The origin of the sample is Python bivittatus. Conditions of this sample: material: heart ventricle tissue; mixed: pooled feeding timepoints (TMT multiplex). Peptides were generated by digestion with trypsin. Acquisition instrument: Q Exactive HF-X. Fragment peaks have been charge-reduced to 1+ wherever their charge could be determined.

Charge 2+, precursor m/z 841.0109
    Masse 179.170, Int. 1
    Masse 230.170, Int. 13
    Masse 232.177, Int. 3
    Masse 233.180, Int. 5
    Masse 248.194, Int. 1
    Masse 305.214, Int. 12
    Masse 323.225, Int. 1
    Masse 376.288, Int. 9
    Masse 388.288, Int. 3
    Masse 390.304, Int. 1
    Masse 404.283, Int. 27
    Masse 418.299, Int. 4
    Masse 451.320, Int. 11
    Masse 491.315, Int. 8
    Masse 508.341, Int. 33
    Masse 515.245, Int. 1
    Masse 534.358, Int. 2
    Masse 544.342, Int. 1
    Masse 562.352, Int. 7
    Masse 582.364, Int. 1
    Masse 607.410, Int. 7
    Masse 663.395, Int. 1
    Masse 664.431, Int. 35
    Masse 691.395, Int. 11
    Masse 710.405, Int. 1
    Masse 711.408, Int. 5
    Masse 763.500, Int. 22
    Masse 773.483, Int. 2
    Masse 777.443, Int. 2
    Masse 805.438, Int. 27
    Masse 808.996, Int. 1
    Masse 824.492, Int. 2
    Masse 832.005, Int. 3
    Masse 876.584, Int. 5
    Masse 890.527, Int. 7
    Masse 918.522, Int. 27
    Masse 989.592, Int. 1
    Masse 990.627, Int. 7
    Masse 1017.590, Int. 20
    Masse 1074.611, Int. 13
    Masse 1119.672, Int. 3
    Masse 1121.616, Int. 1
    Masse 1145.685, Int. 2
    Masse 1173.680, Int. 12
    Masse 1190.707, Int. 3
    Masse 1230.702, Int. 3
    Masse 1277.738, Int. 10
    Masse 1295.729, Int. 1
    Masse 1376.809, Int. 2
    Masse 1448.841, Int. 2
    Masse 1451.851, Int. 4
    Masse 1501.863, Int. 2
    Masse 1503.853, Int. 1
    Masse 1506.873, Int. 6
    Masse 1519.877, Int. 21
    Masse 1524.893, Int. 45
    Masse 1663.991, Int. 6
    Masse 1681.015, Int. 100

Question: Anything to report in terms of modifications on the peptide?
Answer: Yes; a TMTpro tag on the N-terminus and a TMTpro tag on K11.

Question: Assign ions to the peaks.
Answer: 305.214 cleaved tag | 376.288 a1 | 404.283 b1 | 451.320 y1 | 491.315 b2 | 508.341 y2 | 534.358 a3 | 544.342 b3-H2O | 562.352 b3 | 607.410 y3 | 663.395 a4 | 664.431 y4 | 691.395 b4 | 763.500 y5 | 777.443 a5 | 805.438 b5 | 832.005 parent-H2O++ | 876.584 y6 | 890.527 a6 | 918.522 b6 | 989.592 a7 | 990.627 y7 | 1017.590 b7 | 1074.611 b8 | 1119.672 y8 | 1145.685 a9 | 1173.680 b9 | 1190.707 y9 | 1230.702 b10 | 1277.738 y10 | 1681.015 parent

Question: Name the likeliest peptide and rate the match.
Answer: [TMTpro]-VSAENIVGVGK[TMTpro]
Conf.: firm, 99%